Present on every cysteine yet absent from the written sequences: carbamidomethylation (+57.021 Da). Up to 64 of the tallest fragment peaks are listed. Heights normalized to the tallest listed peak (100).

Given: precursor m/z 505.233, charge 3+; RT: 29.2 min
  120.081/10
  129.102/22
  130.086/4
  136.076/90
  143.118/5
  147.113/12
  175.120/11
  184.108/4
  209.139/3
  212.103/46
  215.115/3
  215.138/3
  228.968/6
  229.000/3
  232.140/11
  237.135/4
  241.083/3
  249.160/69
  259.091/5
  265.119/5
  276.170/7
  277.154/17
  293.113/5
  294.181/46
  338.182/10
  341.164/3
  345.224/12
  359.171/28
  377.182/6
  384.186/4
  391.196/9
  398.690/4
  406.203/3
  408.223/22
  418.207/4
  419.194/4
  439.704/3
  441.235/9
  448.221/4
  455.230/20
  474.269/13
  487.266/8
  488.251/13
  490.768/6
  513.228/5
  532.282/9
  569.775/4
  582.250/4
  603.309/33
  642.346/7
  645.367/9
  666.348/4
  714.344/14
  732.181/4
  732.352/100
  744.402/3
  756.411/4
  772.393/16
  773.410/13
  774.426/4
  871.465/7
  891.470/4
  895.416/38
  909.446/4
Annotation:
m/z 175.120: y1
m/z 338.182: y2
m/z 582.250: y4
m/z 384.186: y6^2
m/z 513.228: y8^2
m/z 569.775: y9^2
m/z 439.704: y7-H2O^2
m/z 136.076: Y immonium
Putative peptide: M[+15.9949]DLIEEGKEDYR [98%]
Modified residues: oxidation on M1; Observed mass: 1512.677 Da

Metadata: The sample: organism: Metallosphaera javensis and Candidatus Micrarchaeota ARM-1; material: whole cells; treatment: co-culture with symbiont ARM-1. The proteins were cleaved with trypsin. Fragmentation by HCD; spectra measured on Orbitrap Exploris 480.